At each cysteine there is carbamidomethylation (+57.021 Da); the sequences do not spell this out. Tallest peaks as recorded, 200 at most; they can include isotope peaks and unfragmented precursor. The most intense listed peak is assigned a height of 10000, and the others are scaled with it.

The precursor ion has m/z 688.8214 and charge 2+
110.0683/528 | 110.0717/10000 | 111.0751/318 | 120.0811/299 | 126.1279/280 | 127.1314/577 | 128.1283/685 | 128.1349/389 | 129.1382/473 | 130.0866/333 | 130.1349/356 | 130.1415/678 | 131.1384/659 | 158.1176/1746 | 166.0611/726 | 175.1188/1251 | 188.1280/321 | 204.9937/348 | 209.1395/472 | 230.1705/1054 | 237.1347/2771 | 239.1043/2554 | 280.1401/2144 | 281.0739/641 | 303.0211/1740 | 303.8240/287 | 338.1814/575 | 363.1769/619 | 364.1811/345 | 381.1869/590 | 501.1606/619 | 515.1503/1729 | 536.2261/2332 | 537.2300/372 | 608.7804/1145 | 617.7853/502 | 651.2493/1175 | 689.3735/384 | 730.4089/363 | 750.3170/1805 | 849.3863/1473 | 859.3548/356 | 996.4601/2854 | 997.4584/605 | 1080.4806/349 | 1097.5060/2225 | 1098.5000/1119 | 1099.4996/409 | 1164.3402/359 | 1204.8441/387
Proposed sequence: (+43.01)-VHTFVVDCSNR 99%
Chemical formula: C57H89N19O19S; Mass error: -1.5 ppm; Share of listed intensity explained: 58%; Bonds covered: 8 of 10; Protein: Estradiol 17-beta-dehydrogenase 11 (HSD17B11, Q8NBQ5); Location: 87-97; Measured neutral mass: 1375.628 Da; Order taken from the database: C8-N10
Assigned peaks:
imm. H	110.07
imm. H isotope	111.08
imm. F	120.08
y1	175.12
b2	280.14
b3-H2O	363.18
b3	381.19
y4	536.23
y4 isotope	537.23
y10-H2O++	608.78
y10++	617.79
y5	651.25
y6	750.32
y7	849.39
y8	996.46
y8 isotope	997.46
y9-NH3	1080.48
y9	1097.51
y9 isotope	1098.50
y9 2nd isotope	1099.50

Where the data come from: Sample organism: Homo sapiens. Sample conditions: strain: U1810; material: lung cancer cell line cells; time: 32 h after transfection; method: TMT-10plex, HiRIEF, Q Exactive. Digestion enzyme: trypsin. The peptide ions were fragmented by HCD.